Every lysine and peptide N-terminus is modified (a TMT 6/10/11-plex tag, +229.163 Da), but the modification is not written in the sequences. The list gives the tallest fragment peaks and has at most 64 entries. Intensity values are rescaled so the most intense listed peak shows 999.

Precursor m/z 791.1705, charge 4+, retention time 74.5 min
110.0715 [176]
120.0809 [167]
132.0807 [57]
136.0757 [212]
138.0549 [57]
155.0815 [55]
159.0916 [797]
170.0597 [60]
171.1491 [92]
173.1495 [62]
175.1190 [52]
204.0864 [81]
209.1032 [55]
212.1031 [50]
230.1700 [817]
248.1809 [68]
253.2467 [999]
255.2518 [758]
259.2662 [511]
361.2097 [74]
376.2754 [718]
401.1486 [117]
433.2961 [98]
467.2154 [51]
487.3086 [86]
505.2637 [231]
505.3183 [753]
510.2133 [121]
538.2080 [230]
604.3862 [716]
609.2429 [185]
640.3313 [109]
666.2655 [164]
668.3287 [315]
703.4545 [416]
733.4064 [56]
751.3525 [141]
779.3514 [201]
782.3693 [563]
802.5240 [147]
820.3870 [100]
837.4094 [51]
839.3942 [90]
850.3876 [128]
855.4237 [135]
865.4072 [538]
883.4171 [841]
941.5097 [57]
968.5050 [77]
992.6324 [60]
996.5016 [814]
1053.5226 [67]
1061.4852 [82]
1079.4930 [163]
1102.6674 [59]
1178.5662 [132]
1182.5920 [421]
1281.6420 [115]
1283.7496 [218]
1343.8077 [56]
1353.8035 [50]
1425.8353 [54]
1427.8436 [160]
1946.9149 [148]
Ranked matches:
- MSGYNTLWVPGMDHAGIATQVVVEK (0.99)
Elemental formula: C136[13C]8H227N33[15N]2O40S2 | Theoretical neutral mass: 3160.6455 Da | Precursor error: +2.3 ppm | Share of listed intensity explained: 63% | Protein match: Valine--tRNA ligase, mitochondrial (KIW84_065453, A0A9D4WEE0) | Location: 159-183
Fragment matches:
- y1 +K, 376.28
- y2 +E, 505.32
- y3 +V, 604.39
- y4 +V, 703.45
- y5 +V, 802.52
- y8 +ATQ, 1102.67
- y11 +AGI, 1343.81
- b1 +M, 361.21
- b3 +SG, 505.26
- b4 +Y, 668.33
- b5 +N, 782.37
- b6 +T, 883.42
- b7 +L, 996.50
- b9 +WV, 1281.64
- b16, 1946.91
- y2-H2O, 487.31
- b6-H2O, 865.41
- a4, 640.33
- a6, 855.42
- a7, 968.51
- int. PG, 155.08
- int. HA, 209.10
- int. PGMD, 401.15
- int. PGMDH, 538.21
- int. PGMDHA, 609.24
- immonium H, 110.07
- immonium Y, 136.08
- immonium W, 159.09
- intact tag, 230.17

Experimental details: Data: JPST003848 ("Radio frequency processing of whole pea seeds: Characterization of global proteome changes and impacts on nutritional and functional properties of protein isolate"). The sample was taken from Lathyrus oleraceus subsp. oleraceus. The digest was prepared with trypsin. The experiment used Q Exactive as its mass spectrometer.